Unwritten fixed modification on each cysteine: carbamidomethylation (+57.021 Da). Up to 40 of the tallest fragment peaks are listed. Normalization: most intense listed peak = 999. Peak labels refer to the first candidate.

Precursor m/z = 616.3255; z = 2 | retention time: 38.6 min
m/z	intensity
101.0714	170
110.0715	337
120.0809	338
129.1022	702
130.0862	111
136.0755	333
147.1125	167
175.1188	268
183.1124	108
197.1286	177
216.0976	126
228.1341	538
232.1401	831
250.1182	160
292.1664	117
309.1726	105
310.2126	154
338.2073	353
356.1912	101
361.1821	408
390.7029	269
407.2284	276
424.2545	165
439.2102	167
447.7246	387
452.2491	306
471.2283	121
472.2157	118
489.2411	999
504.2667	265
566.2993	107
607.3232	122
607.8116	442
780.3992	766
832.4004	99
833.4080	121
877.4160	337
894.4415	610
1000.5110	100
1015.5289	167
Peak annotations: immonium Q at 101.07 | immonium Y at 136.08 | y(1) at 175.12 | a(2) at 197.13 | internal LN at 228.13 | y(2) at 232.14 | internal YK at 292.17 | y(5)^2 at 309.17 | a(3) at 310.21 | b(3) at 338.21 | y(3) at 361.18 | y(6)^2 at 390.70 | a(4) at 424.25 | y(7)-NH3^2 at 439.21 | y(7)^2 at 447.72 | b(4) at 452.25 | y(4)-H2O at 471.23 | y(4)-NH3 at 472.22 | y(4) at 489.24 | y(8)^2 at 504.27 | p-H2O^2 at 607.32 | p-NH3^2 at 607.81 | y(6) at 780.40 | y(7)-NH3 at 877.42 | y(7) at 894.44 | b(8) at 1000.51
Rank 1: (pyro)-QLLNYKQEGR
P(correct): 99%
Mods: cyclisation to pyroglutamate on the N-terminus
Protein's organism: Homo sapiens
Precursor neutral mass: 1230.636 Da

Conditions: Source species: Homo sapiens. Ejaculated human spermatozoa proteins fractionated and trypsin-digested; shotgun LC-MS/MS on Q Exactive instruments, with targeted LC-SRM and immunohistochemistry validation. Fragmentation: HCD.